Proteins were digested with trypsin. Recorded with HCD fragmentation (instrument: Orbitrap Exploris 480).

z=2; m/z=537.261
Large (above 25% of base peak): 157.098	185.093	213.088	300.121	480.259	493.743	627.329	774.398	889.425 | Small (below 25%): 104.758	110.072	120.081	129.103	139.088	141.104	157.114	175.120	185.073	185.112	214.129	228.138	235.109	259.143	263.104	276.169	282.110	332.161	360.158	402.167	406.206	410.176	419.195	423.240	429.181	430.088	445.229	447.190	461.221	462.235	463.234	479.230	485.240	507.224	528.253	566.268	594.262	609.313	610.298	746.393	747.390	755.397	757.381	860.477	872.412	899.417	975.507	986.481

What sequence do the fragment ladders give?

Taking the precursor at m/z 537.261 with its charge of 2+, we get a neutral mass of 1072.507 Da.

y ladder as read from the C-terminus, with water plus a proton (19.018) as the base:
y1 175.120: +156.102 = R
y2 276.169: +101.049 = T
y3 423.240: +147.071 = F
y4 480.259: +57.019 = G
y5 627.329: +147.070 = F
y6 774.398: +147.069 = F
y7 889.425: +115.027 = D
y8 986.481: +97.056 = P
Remaining mass between the last y ion and MH+: 87.03 = S

b ladder (N-terminus first), start = proton (1.007):
b2 185.093: +184.086 = maybe P + S; order not shown
b3 300.121: +115.028 = D
b4 447.190: +147.069 = F
b5 594.262: +147.072 = F

The spectrum matches SPDFFGFTR, whose calculated mass is 1072.498 Da.

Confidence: 99%
Peak annotations:
m/z 120.081: Imm-F
m/z 157.098: a2
m/z 175.120: y1
m/z 185.093: b2
m/z 213.088: int. PD
m/z 235.109: int. DF-CO
m/z 259.143: y2-NH3
m/z 263.104: int. DF
m/z 276.169: y2
m/z 282.110: b3-H2O
m/z 300.121: b3
m/z 360.158: int. PDF
m/z 406.206: y3-NH3
m/z 410.176: int. DFF
m/z 419.195: a4
m/z 423.240: y3
m/z 429.181: b4-H2O
m/z 447.190: b4
m/z 463.234: y4-NH3
m/z 480.259: y4
m/z 493.743: y8++
m/z 507.224: int. PDFF
m/z 528.253: parent-H2O++
m/z 566.268: a5
m/z 594.262: b5
m/z 609.313: y5-H2O
m/z 610.298: y5-NH3
m/z 627.329: y5
m/z 774.398: y6
m/z 889.425: y7
m/z 986.481: y8